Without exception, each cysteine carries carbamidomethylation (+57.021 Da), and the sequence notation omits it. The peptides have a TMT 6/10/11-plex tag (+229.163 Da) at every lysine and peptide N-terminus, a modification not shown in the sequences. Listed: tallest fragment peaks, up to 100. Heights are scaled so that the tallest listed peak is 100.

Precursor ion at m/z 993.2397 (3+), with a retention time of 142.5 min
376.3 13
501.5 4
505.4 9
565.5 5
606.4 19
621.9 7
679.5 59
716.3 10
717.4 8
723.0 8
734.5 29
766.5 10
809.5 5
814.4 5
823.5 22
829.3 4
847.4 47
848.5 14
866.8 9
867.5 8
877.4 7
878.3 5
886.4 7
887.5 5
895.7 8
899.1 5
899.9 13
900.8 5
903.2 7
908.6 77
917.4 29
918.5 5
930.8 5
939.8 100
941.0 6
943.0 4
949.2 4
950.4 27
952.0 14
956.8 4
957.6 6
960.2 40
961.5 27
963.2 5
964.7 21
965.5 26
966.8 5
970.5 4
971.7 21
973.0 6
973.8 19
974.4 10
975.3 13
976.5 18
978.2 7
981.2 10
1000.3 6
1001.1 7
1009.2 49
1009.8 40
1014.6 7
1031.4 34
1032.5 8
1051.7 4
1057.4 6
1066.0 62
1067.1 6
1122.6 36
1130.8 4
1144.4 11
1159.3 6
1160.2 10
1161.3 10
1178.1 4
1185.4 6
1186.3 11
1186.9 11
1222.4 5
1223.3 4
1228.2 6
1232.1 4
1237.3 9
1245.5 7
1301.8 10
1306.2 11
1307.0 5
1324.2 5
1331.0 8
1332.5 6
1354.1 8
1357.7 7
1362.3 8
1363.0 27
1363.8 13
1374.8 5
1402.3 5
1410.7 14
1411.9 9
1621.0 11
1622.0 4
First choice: TAIKEQLDSSNSTIAILQTEK
ID confidence: very strong
Other candidates: -
PTMs: only the fixed ones | Theoretical neutral mass: 2976.6952 Da | Precursor error: +0.7 ppm | Species: Homo sapiens | Observed mass: 2976.697 Da | Stretches of unproven order: A2-I3, K4-L7
Ion assignments:
- y1, 376.3
- y2, 505.4
- y3, 606.4
- y4, 734.5
- y5, 847.4
- y6, 960.2
- y7, 1031.4
- y8, 1144.4
- y9, 1245.5
- y13, 1621.0
- y18²⁺, 1232.1
- y20²⁺, 1324.2
- b7²⁺, 621.9
- b8, 1357.7
- b8²⁺, 679.5
- b9²⁺, 723.0
- b10²⁺, 766.5
- b11²⁺, 823.5
- b12²⁺, 866.8
- b13²⁺, 917.4
- b14²⁺, 973.8
- b15²⁺, 1009.2
- b16²⁺, 1066.0
- b17²⁺, 1122.6
- b18²⁺, 1186.9
- b19²⁺, 1237.3
- b20²⁺, 1301.8
- y4-H2O, 716.3
- y7-NH3, 1014.6
- b13-H2O²⁺, 908.6
- y5 isotope, 848.5
- y7 isotope, 1032.5
- y13 isotope, 1622.0

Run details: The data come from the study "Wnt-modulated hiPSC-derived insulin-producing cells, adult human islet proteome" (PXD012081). Organism of origin: Homo sapiens. Sample details: run type: fraction series; material: hiPSC-derived pancreatic endocrine cells and adult pancreatic islets (mixed in TMT pool); extract: basic pH reversed-phase peptide fraction. Proteins were proteolysed with trypsin. MS instrument: Orbitrap Fusion | fragmentation: CID. Expect fragment mass errors of up to 0.5 m/z.